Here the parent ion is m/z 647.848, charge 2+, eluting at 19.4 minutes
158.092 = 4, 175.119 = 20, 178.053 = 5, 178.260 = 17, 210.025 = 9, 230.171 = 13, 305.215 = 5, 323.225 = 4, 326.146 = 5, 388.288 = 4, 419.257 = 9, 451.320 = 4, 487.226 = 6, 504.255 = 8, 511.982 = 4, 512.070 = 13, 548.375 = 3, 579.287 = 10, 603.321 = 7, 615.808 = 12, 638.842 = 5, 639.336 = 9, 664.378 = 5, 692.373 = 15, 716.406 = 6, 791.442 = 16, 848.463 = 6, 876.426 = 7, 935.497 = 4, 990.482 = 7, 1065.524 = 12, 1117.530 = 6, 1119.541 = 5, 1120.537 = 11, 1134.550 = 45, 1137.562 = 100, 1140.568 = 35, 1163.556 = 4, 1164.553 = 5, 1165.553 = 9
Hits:
  [TMTpro]-NC[Carbamidomethyl]LVGSGQR	99%
Matched intensity: 28%; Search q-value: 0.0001; From protein: Translation initiation factor eIF2B subunit gamma (Eif2b3, B1AUN2); Protein positions: 423-431; Observed mass: 1293.681 Da; Order not fixed by the main ion series: G7-Q8
Ions assigned:
m/z 158.092: y1-NH3
m/z 175.119: y1
m/z 305.215: intact tag
m/z 419.257: b1
m/z 487.226: y5-NH3
m/z 504.255: y5
m/z 579.287: b2
m/z 603.321: y6
m/z 638.842: precursor-H2O²⁺
m/z 639.336: precursor-NH3²⁺
m/z 664.378: a3
m/z 692.373: b3
m/z 716.406: y7
m/z 791.442: b4
m/z 848.463: b5
m/z 935.497: b6

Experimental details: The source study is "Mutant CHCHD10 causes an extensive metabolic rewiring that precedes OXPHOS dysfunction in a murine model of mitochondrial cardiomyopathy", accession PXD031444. Sample origin: Mus musculus. Sample details: material: heart. The peptides come from proteins digested with trypsin. For these measurements the instrument was Orbitrap Fusion Lumos and fragmentation was done by HCD.